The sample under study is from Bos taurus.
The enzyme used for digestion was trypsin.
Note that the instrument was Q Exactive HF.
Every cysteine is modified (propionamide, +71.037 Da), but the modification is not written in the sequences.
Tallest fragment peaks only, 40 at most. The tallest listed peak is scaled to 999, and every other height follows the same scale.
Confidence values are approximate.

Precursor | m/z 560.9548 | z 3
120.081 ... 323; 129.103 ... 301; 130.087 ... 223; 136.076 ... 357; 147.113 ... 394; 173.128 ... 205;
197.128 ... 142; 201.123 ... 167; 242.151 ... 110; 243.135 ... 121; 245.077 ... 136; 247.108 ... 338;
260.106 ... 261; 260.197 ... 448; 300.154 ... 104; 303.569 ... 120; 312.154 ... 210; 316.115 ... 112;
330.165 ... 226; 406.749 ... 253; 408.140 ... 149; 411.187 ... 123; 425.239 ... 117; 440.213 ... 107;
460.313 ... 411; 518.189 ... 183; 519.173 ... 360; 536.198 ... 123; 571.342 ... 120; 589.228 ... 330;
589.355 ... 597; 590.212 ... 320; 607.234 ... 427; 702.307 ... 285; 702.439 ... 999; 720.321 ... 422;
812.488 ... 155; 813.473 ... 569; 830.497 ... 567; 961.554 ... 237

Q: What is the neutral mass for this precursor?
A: Applying (m/z − 1.00728) × 3 yields 1679.843 Da.

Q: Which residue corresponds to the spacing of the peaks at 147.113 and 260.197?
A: The two peaks differ by 113.084; this matches leucine or isoleucine (L/I), residue mass 113.084.

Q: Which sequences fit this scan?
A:
1) QYEDALMQLESILK (prob. 0.99)

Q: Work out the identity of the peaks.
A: 129.103 y1-H2O, 130.087 y1-NH3, 136.076 Y immonium, 147.113 y1, 173.128 int. SI-CO, 201.123 int. SI, 242.151 int. QL, 243.135 int. LE, 245.077 int. ED, 260.106 int. MQ, 260.197 y2, 300.154 int. DAL, 312.154 int. LES-H2O, 316.115 int. EDA, 330.165 int. LES, 406.749 y7-H2O^2+, 408.140 int. YED, 460.313 y4, 518.189 b4-H2O, 519.173 b4-NH3, 536.198 b4, 571.342 y5-H2O, 589.228 b5-H2O, 589.355 y5, 590.212 b5-NH3, 607.234 b5, 702.307 b6-H2O, 702.439 y6, 720.321 b6, 812.488 y7-H2O, 813.473 y7-NH3, 830.497 y7

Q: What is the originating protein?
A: Cytochrome P450 20A1 (CYP20A1, Q5E980), residues 223 to 236.

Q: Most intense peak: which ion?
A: m/z 702.439 is due to y6, that is, the last 6 residues (LESILK), charge 1+.

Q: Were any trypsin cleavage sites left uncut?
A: There are none.